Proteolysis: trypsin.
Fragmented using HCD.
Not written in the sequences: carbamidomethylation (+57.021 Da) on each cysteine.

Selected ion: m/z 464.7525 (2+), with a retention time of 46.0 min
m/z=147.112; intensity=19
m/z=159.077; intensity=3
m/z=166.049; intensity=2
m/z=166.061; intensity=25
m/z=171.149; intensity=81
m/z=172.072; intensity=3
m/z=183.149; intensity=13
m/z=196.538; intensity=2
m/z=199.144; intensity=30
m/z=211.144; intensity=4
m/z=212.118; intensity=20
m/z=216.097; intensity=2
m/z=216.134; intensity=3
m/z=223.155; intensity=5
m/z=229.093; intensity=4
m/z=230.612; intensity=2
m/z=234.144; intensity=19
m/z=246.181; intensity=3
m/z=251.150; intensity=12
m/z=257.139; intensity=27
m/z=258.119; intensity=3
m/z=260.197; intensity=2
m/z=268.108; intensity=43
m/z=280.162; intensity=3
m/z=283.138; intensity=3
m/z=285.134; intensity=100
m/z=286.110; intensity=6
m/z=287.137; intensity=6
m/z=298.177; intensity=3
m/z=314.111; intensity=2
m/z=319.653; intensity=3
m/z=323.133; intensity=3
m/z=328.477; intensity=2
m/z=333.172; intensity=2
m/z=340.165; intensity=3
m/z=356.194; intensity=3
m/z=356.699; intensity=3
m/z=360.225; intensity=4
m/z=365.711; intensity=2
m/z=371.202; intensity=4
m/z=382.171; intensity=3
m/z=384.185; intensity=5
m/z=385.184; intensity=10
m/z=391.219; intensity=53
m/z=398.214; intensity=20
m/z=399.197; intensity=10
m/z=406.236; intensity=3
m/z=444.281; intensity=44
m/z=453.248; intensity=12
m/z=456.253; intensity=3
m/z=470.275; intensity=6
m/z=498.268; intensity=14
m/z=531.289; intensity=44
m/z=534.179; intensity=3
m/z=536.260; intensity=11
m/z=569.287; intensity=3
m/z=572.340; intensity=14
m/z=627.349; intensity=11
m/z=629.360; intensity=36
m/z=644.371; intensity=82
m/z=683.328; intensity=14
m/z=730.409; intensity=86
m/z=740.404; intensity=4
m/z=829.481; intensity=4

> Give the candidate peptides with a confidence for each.
1) FHLGNNVK (prob. 99%)

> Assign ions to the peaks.
m/z 147.112: y1
m/z 246.181: y2
m/z 257.139: a2
m/z 285.134: b2
m/z 360.225: y3
m/z 385.184: internal-GNNV
m/z 391.219: y7^2
m/z 398.214: b3
m/z 399.197: internal-LGNN
m/z 456.253: y4-H2O
m/z 531.289: y5
m/z 569.287: b5
m/z 627.349: y6-NH3
m/z 644.371: y6
m/z 683.328: b6
Another precursor seems to contribute: VVTGGAPISK, charge 2, m/z 464.78; its peaks: b2 199.144, y2 234.144, y4 444.281, y6 572.340, y7 629.360, y8 730.409, y9 829.481